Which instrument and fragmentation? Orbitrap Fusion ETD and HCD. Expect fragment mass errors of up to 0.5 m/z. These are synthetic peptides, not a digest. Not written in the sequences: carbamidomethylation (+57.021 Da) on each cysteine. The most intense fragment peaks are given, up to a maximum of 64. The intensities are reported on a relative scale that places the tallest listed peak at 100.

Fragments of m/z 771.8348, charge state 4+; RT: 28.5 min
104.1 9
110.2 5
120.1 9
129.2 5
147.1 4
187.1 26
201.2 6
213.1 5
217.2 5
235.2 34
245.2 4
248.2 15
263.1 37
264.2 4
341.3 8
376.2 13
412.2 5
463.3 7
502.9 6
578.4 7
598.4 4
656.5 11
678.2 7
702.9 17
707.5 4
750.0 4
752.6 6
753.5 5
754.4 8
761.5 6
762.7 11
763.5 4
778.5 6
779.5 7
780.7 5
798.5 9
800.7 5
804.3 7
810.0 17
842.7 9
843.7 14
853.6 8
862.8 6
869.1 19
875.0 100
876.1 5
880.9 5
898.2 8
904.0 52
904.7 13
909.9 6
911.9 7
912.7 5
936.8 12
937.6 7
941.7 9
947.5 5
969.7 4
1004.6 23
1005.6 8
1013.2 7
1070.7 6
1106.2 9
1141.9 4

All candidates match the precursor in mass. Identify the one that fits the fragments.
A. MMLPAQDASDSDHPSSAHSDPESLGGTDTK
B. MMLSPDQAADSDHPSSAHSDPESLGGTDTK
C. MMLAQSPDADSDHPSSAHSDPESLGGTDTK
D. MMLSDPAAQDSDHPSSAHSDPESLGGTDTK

The answer is MMLSPDQAADSDHPSSAHSDPESLGGTDTK, option B.

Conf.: 99%
Marked peaks: {"imm M": 104.1, "imm H": 110.2, "y1-18": 129.2, "y1": 147.1, "a2": 235.2, "b2-18": 245.2, "y2": 248.2, "b2": 263.1, "b3": 376.2, "b4": 463.3, "y10^2+": 502.9, "y6": 578.4, "y8": 778.5, "y25^3+": 842.7, "y17^2+": 843.7, "y26^3+": 875.0, "y27^3+": 904.0, "y18^2+": 911.9, "y28^3+": 941.7, "y19^2+": 969.7, "y10": 1004.6, "y10 13C": 1005.6, "y20^2+": 1013.2, "y21^2+": 1070.7, "y22^2+": 1106.2}